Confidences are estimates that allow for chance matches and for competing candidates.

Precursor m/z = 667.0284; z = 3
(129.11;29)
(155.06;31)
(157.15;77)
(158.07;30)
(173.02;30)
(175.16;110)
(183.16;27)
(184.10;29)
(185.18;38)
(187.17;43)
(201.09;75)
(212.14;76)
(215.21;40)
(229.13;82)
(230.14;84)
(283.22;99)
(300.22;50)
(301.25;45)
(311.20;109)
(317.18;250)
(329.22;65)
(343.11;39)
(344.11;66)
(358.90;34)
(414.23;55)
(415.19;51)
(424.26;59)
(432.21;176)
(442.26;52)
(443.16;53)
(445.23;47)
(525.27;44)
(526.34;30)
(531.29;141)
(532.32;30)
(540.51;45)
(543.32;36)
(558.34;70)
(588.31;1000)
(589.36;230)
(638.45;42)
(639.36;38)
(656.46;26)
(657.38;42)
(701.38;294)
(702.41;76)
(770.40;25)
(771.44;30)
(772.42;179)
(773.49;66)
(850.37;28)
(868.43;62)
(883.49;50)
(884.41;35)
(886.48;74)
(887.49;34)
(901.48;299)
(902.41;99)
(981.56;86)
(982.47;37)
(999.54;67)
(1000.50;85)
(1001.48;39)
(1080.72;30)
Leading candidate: AGTVITLDDLVEAIGVDAAR, confident
Modifications: none; Monoisotopic mass: 1998.0633 Da; Precursor mass error: +0.0 ppm; Share of listed intensity explained: 77%; Cleavages seen: 17 of 19; Source protein: Arginine--tRNA ligase (argS, Q9X5M0); Residues: 379-398; Protein's organism: Mycolicibacterium smegmatis
Fragment annotation:
b2: 129.11
y1-18: 157.15
y1: 175.16
b3-18: 212.14
y2-17: 229.13
b3: 230.14
b4-18: 311.20
y3: 317.18
b4: 329.22
b5-18: 424.26
y4: 432.21
b5: 442.26
b6-18: 525.27
y5: 531.29
y5+i: 532.32
b6: 543.32
y6: 588.31
y6+i: 589.36
b7-18: 638.45
b7: 656.46
y7: 701.38
y7+i: 702.41
b8: 771.44
y8: 772.42
y8+i: 773.49
y9-18: 883.49
b9: 886.48
b9+i: 887.49
y9: 901.48
y9+i: 902.41
b10-18: 981.56
b10-18+i: 982.47
b10: 999.54
y10: 1000.50
y10+i: 1001.48

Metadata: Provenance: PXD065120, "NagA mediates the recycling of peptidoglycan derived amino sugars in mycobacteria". The biological material was derived from Mycolicibacterium smegmatis. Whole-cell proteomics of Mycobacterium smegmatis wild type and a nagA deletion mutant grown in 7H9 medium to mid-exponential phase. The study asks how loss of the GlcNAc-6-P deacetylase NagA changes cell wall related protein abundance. Conditions of this sample: material: whole cells; medium: Middlebrook 7H9; time: mid-exponential phase (OD600 0.8); genotype: nagA deletion mutant. The peptides result from digestion with trypsin. MS/MS acquired on Orbitrap Fusion. The fragment scans are low resolution (about ±0.5 m/z).